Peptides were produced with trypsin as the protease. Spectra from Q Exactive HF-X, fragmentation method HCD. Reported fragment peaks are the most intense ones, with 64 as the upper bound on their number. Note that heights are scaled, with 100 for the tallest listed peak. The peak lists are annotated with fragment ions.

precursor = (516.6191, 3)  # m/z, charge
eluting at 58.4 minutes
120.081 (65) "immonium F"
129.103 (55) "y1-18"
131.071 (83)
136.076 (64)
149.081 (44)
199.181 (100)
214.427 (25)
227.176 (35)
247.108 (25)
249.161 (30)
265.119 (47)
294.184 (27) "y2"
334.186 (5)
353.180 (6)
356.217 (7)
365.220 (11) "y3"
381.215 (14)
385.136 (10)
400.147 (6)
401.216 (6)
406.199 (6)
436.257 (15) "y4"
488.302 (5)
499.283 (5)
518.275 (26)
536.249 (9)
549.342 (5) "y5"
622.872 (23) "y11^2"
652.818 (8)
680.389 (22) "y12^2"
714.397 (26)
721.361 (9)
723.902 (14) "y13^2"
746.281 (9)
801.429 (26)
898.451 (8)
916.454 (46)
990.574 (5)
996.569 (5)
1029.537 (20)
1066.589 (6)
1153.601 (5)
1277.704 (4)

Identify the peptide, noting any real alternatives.
TSDVRPELTLAAFK - secure

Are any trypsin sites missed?
Zero.

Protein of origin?
DNA replication licensing factor MCM6 (PF3D7_1355100, Q8IDF0), residues 231 to 244.

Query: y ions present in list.
y2, y3, y4, y5, y11, y12 and y13.

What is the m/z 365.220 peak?
At m/z 365.220: y3, corresponding to the last 3 residues (AFK), charge 1+.